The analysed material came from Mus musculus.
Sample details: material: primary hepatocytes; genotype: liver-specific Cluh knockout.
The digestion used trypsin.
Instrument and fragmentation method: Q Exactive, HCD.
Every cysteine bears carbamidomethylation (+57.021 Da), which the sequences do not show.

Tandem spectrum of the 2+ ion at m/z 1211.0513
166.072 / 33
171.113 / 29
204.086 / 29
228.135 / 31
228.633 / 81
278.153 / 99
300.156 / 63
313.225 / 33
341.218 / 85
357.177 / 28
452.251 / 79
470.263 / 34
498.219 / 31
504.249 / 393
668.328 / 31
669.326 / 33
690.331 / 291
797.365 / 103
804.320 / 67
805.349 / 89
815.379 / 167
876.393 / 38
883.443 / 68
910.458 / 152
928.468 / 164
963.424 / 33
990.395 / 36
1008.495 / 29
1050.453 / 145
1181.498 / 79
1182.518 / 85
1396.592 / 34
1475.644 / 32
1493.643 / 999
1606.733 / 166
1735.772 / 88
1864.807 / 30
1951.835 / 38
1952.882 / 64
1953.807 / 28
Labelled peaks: [(278.153, "y2 +MK"), (504.249, "y4 +PE"), (690.331, "y5 +W"), (805.349, "y6 +D"), (876.393, "y7 +A"), (963.424, "y8 +S"), (1050.453, "y9 +S"), (1181.498, "y10 +M"), (1396.592, "y12 +SQ"), (1493.643, "y13 +P"), (1606.733, "y14 +L"), (1735.772, "y15 +E"), (1864.807, "y16 +E"), (1951.835, "y17 +S"), (171.113, "b2 +GL"), (228.135, "b3 +G"), (341.218, "b4 +L"), (470.263, "b5 +E"), (815.379, "b8 +SEE"), (928.468, "b9 +L"), (1475.644, "y13-18"), (452.251, "b5-18"), (668.328, "b7-18"), (797.365, "b8-18"), (910.458, "b9-18"), (313.225, "a4"), (300.156, "int GLE")]
Interpretation: GLGLESEELPSQMSSADWPEMK
Estimated probability: 99%
Alternatives: none in contention
Formula: C103H161N25O38S2; Monoisotopic mass: 2420.0876 Da; Backbone bonds with an ion: 17 of 21; Observed mass: 2420.088 Da; Stretches of unproven order: G1-L2, S11-Q12, P19-E20, M21-K22